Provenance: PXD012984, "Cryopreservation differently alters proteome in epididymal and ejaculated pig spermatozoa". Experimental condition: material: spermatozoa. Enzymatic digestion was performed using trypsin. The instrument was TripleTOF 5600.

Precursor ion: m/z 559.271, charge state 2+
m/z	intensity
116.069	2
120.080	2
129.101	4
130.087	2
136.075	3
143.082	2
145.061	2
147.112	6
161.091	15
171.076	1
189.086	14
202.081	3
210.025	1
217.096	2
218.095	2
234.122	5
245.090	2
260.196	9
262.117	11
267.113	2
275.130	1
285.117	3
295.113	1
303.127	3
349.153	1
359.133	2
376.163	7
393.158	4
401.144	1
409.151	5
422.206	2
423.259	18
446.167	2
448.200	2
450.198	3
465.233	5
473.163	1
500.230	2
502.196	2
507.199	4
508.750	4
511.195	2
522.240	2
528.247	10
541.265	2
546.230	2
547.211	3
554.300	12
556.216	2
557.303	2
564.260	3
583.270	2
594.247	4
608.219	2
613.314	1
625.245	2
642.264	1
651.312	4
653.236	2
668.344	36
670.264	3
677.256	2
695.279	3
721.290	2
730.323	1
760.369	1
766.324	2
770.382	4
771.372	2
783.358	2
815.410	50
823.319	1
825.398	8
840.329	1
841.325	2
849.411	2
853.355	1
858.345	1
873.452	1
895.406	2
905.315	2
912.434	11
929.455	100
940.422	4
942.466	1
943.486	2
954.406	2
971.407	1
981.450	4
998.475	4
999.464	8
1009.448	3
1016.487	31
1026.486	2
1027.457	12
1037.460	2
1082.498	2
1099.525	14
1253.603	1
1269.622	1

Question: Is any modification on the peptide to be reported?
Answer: None.

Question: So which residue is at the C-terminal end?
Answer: K, lysine.

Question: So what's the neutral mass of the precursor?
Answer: With 1.00728 as the proton mass, (m/z − 1.00728) × 2 = 1116.527 Da.

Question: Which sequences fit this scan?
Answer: TSNFNMYLK
Conf.: 99%

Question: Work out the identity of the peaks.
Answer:
- Imm-F, 120.080
- y1-H2O, 129.101
- y1-NH3, 130.087
- Imm-Y, 136.075
- y1, 147.112
- a2, 161.091
- b2-H2O, 171.076
- b2, 189.086
- SN internal, 202.081
- NF-CO internal, 234.122
- y2, 260.196
- NF internal, 262.117
- b3-H2O, 285.117
- MY internal, 295.113
- b3, 303.127
- SNF internal, 349.153
- NFN internal, 376.163
- FNM internal, 393.158
- NMY internal, 409.151
- a4, 422.206
- y3, 423.259
- b4, 450.198
- y7²⁺, 465.233
- y8-NH3²⁺, 500.230
- NFNM internal, 507.199
- y8²⁺, 508.750
- NMYL internal, 522.240
- b5-H2O, 546.230
- b5-NH3, 547.211
- y4, 554.300
- y5-NH3, 651.312
- y5, 668.344
- b6, 695.279
- y6, 815.410
- b7-H2O, 840.329
- b7-NH3, 841.325
- b7, 858.345
- y7-NH3, 912.434
- y7, 929.455
- b8-NH3, 954.406
- y8-H2O, 998.475
- y8-NH3, 999.464
- y8, 1016.487